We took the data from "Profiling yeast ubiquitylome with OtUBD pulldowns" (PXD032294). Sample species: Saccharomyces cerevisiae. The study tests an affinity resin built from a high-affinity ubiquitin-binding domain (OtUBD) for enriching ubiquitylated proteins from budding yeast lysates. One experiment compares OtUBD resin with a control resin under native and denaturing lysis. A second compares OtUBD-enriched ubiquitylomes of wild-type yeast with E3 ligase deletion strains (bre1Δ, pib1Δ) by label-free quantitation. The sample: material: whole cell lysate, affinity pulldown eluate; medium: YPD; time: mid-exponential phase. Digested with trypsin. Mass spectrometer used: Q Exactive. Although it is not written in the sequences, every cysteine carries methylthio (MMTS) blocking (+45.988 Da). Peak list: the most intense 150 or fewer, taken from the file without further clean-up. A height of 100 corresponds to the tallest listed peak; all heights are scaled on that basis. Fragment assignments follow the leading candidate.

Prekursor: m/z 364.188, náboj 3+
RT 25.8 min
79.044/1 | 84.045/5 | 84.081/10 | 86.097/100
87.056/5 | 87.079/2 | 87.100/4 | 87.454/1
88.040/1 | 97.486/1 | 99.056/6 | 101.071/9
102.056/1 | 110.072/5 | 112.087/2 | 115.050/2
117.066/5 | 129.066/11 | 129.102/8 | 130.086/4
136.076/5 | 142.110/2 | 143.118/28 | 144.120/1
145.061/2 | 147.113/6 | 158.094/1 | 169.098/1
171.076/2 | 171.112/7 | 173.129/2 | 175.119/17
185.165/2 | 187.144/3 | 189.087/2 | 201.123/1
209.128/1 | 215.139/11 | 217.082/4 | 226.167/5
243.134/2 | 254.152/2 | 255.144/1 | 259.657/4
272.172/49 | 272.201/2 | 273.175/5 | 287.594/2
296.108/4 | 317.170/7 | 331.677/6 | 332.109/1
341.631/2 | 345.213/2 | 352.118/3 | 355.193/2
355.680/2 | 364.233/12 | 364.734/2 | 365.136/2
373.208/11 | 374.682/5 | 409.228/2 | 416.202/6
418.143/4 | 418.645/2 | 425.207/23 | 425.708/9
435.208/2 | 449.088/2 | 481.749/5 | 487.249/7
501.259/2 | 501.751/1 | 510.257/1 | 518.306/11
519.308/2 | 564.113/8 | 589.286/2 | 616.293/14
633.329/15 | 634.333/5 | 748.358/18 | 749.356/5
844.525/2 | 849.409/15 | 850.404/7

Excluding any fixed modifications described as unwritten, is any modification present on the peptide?
No.

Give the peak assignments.
imm. Q-NH3 = 84.05, imm. K-NH3 = 84.08, imm. L/I = 86.10, imm. L/I M+1 = 87.10, imm. D = 88.04, a2 = 101.07, imm. R-NH3 = 112.09, b2 = 129.07, internal GL-CO = 143.12, internal GL-CO M+1 = 144.12, y1-NH3 = 158.09, internal GL = 171.11, y1 = 175.12, internal LT-CO = 187.14, internal TD-CO = 189.09, internal LT = 215.14, internal TD = 217.08, y4(2+) = 259.66, y5(2+) = 317.17, internal TDD = 332.11, y6(2+) = 374.68, y7-H2O(2+) = 416.20, y7(2+) = 425.21, y7(2+) M+1 = 425.71, y8(2+) = 481.75, y9-H2O(2+) = 501.26, y9-NH3(2+) = 501.75, y9(2+) = 510.26, y4 = 518.31, y4 M+1 = 519.31, y5 = 633.33, y5 M+1 = 634.33, y6 = 748.36, y6 M+1 = 749.36, y7 = 849.41, y7 M+1 = 850.40

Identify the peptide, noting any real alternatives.
AGLTDDSQKR
P(correct): 99%

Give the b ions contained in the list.
b2.